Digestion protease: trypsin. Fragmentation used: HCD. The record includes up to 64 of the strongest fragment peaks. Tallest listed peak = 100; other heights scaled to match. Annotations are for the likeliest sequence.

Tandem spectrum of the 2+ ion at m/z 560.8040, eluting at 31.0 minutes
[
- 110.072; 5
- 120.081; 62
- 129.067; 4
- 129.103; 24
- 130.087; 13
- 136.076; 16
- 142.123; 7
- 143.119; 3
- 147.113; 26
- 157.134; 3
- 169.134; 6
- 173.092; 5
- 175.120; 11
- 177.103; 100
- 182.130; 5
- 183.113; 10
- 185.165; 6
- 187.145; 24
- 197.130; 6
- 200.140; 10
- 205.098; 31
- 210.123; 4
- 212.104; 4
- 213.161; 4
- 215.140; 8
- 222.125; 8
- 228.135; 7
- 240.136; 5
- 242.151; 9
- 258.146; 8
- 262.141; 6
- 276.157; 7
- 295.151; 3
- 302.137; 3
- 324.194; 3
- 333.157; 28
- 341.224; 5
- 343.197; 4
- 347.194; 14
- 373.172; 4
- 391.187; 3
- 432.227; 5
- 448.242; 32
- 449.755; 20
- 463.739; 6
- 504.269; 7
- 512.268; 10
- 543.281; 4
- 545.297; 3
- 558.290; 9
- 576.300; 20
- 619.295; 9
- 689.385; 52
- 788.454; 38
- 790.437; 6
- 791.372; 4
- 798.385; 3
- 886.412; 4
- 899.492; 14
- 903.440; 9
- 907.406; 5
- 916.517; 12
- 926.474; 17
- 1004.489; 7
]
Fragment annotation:
y1 +K	147.113
y2 +E	276.157
y3 +A	347.194
y4 +T	448.242
y5 +Q	576.300
y6 +L	689.385
y7 +V	788.454
y8 +Q	916.517
b2 +GF	205.098
b3 +Q	333.157
b4 +V	432.227
y1-H2O	129.103
y1-NH3	130.087
y2-H2O	258.146
y5-H2O	558.290
y8-NH3	899.492
y8-H2O²⁺	449.755
a2	177.103
TA internal	173.092
VL-CO internal	185.165
QV-CO internal	200.140
VL internal	213.161
QV internal	228.135
LQ internal	242.151
TAE internal	302.137
LQT internal	343.197
imm. F	120.081
Ranking:
* GFQVLQTAEK (0.99)
PTMs: none; Elemental formula: C50H81N13O16; Calculated mass: 1119.5924 Da; Precursor mass error: +0.9 ppm; Backbone bonds with an ion: 8 of 9; Neutral mass: 1119.593 Da; Order taken from the database: G1-F2